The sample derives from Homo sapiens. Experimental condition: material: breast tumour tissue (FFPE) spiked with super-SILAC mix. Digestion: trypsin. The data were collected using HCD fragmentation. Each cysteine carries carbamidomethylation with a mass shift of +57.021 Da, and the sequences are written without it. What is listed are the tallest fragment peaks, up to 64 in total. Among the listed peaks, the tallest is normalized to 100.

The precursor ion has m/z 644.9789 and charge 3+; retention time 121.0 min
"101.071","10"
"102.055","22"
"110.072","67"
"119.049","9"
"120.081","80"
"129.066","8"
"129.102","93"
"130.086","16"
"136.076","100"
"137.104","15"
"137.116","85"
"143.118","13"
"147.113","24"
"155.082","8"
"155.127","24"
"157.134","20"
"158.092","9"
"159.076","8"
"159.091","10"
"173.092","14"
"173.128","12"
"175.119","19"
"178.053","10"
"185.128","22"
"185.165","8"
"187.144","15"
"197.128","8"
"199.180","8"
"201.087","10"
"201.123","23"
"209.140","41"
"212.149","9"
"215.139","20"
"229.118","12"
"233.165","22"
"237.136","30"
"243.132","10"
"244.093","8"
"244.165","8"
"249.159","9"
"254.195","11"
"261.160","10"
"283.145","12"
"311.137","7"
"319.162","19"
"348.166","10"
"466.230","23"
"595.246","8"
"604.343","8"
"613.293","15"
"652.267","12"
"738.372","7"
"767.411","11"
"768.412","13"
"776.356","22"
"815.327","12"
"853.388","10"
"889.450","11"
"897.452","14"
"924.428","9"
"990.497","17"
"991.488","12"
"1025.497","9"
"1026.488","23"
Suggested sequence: HVENDGYKTIYFFGDK
Estimated confidence: confident
Chemical formula: C90H125N21O27
Precursor error: +4.9 ppm
Share of listed intensity explained: 59%
Bond coverage: 11 of 15
Protein's organism: Homo sapiens
Residues the ladder does not order: H1-V2, E3-D5, G14-D15
Annotated peaks:
y1+ 147.113
y3+ 319.162
y4+ 466.230
y5+ 613.293
y6+ 776.356
y7+ 889.450
y8+ 990.497
b2+ 237.136
b5+ 595.246
b6+ 652.267
b7+ 815.327
y1-H2O+ 129.102
y1-NH3+ 130.086
b3-H2O+ 348.166
a2+ 209.140
internal-TI-CO 187.144
internal-TI-H2O 197.128
internal-VE-CO 201.123
internal-TI 215.139
internal-VE 229.118
internal-EN 244.093
internal-YF-CO 283.145
internal-YF 311.137
immonium E 102.055
immonium H 110.072
immonium F 120.081
immonium Y 136.076